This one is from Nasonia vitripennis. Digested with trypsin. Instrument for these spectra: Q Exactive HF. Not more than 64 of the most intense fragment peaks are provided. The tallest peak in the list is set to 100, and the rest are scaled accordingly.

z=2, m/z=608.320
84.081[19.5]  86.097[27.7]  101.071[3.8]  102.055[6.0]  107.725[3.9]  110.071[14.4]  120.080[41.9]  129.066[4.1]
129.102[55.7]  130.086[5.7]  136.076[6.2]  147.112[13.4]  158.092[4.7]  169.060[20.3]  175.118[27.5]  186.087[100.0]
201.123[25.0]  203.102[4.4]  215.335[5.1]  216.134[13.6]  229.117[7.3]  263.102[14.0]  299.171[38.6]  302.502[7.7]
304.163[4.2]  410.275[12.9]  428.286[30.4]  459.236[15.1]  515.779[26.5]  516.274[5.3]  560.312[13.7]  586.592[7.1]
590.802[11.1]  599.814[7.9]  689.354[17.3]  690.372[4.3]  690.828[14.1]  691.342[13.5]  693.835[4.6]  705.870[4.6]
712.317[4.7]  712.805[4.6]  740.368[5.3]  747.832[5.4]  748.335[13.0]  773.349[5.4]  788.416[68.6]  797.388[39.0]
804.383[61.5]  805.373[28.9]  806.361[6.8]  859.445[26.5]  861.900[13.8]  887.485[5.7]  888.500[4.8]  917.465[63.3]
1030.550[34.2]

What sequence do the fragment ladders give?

The uncharged mass of the precursor at m/z 608.320 (2+) is 1214.625 Da.

y-ion ladder, read starting at the C-terminus, from H2O plus a proton (19.018):
y1 175.118: +156.100 = R
y2 304.163: +129.045 = E
y4 560.312: +256.149 = a gap that fits K + Q (order open)
y5 689.354: +129.042 = E
y6 804.383: +115.029 = D
y7 917.465: +113.082 = L/I
y8 1030.550: +113.085 = L/I
Difference between MH+ and the last y ion: 185.08 = a gap that fits A + N, or G + Q (order open)

Reading from the N-terminal end, the b series starts at a proton (1.007):
b2 186.087: +185.080 = a gap that fits A + N, or G + Q (order open)
b3 299.171: +113.084 = L/I

Result: [185.080 Da]LLDE[256.149 Da]ER, incomplete where a mass is shown. Leu and Ile weigh the same, so both are written L.

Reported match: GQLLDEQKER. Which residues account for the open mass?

185.080: GQ, 185.080 by calculation
256.149: QK, 256.154 by calculation
Total: 1214.626 Da calculated, 1214.625 Da from the precursor.

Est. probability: 0.99
Annotation: imm(K-NH3) (84.08) | imm(L/I) (86.10) | imm(Q) (101.07) | imm(E) (102.06) | a2 (158.09) | b2-NH3 (169.06) | y1 (175.12) | b2 (186.09) | int LD-CO (201.12) | int LD (229.12) | b3 (299.17) | y2 (304.16) | y7^2 (459.24) | y8^2 (515.78) | y4 (560.31) | y5 (689.35) | y6 (804.38) | y7 (917.47) | y8 (1030.55)